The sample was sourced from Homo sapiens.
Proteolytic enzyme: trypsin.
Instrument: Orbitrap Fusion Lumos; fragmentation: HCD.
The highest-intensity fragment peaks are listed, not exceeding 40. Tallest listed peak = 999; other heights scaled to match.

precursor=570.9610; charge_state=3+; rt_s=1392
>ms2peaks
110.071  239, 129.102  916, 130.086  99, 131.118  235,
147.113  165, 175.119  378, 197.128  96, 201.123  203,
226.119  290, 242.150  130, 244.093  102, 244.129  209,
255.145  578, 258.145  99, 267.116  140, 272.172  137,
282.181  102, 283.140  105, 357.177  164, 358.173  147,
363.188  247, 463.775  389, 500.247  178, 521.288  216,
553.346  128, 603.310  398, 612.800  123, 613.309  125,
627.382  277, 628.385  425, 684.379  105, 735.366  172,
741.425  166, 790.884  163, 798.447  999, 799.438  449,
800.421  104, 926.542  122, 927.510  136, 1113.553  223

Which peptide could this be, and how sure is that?
#1 LQDLQGEKDALHSEK 99%

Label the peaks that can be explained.
y(1)-18 129.10; y(3) 363.19; Imm-H 110.07; y(10) 1113.55; y(4) 500.25; y(13)^2+ 735.37; y(1) 147.11; b(3) 357.18; y(14)-17^2+ 790.88; b(2) 242.15; y(11)-17^2+ 612.80; y(1)-17 130.09; y(2)-18 258.15

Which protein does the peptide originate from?
Protein diaphanous homolog 1 (DIAPH1, O60610), residues 513 to 527.